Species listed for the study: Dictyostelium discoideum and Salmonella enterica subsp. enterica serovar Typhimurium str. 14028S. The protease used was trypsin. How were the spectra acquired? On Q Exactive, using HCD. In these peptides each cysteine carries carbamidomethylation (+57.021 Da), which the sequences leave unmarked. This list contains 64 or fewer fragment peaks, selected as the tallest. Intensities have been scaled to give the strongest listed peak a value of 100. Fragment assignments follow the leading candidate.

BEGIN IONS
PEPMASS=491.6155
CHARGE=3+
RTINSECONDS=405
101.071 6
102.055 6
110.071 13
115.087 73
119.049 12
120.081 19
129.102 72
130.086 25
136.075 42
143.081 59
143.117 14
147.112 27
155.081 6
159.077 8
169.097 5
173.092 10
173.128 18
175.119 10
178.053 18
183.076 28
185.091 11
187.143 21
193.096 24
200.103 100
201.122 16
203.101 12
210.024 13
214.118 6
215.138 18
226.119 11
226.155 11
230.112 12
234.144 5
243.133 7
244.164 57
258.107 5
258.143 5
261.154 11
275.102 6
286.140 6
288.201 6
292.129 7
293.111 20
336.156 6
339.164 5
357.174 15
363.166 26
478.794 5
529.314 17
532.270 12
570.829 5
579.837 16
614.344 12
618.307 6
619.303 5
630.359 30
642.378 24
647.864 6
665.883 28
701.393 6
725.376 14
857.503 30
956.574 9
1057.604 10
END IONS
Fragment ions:
mz,ion
147.112,y1+ +K
244.164,y2+ +P
642.378,y6+
857.503,y8+ +SK
956.574,y9+ +V
478.794,y9++
529.314,y10++ +T
579.837,y11++ +T
630.359,y12++ +T
665.883,y13++ +A
701.393,y14++ +A
143.081,b2+ +AA
214.118,b3+ +A
129.102,y1-H2O+
130.086,y1-NH3+
226.155,y2-H2O+
570.829,y11-H2O++
115.087,a2+
286.140,int(PTS)
Call: AAATTTVSKPTSLPK
Reliability: 99%
Alternative assignments: none in contention
Mods: none | Mass error: +0.0 ppm | Intensity explained: 44% | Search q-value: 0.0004 | Organism: Dictyostelium discoideum | Precursor neutral mass: 1471.825 Da